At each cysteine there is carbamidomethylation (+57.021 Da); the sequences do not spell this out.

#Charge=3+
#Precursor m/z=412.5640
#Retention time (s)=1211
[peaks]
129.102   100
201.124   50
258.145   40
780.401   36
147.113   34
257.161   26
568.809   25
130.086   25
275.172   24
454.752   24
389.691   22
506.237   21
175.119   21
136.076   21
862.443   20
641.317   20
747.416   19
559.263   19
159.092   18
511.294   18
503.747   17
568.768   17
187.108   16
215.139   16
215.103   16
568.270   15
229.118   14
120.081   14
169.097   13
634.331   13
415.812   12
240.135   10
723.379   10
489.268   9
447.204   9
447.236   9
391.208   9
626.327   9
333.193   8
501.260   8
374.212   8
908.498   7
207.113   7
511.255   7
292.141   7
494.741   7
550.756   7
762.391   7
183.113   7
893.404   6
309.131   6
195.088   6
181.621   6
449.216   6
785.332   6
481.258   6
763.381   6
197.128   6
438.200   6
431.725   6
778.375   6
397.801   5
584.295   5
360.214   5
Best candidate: VDLKGPHVDQK (99%)
PTMs: none; Theoretical neutral mass: 1234.6670 Da; Precursor neutral mass: 1234.670 Da; Residues whose order the peaks leave open: V8-D9
What each peak is:
y1-H2O 129.10
y1-NH3 130.09
y1 147.11
a2 187.11
b2 215.10
y2-H2O 257.16
y2-NH3 258.15
y2 275.17
internal-GPH 292.14
b7++ 374.21
internal-GPHV 391.21
internal-PHVD 449.22
y8++ 454.75
b9++ 481.26
y4 489.27
y9++ 511.29
y10++ 568.81
y5 626.33
y6 723.38
b7 747.42
y7-H2O 762.39
y7-NH3 763.38
y7 780.40
y8 908.50
Probably co-isolated: VELDHGHNWK, charge 3, m/z 412.20; its peaks: b2 229.12, y2 333.19, y3 447.24, y4 584.30, y5 641.32, y6 778.38, y7 893.40

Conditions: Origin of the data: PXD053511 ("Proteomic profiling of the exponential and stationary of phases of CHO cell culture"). The sample comes from Cricetulus griseus. Cells treated briefly with cycloheximide, pelleted, RIPA lysis with sonication, semi-automated SP3 tryptic digestion; nano-LC C18 (50 cm PepMap) 140 min gradient, Orbitrap Eclipse positive-mode DDA with HCD, Orbitrap MS2. The sample: strain: CHO-K1GS (non-antibody producing); material: cell pellet; medium: CD FortiCHO with 4 mM L-glutamine; treatment: cycloheximide before harvest; dose: 100 µg/ml for 5 min; time: 96 h (exponential phase). Cleavage enzyme: trypsin. Fragmentation was carried out by HCD, with Orbitrap Eclipse as the instrument.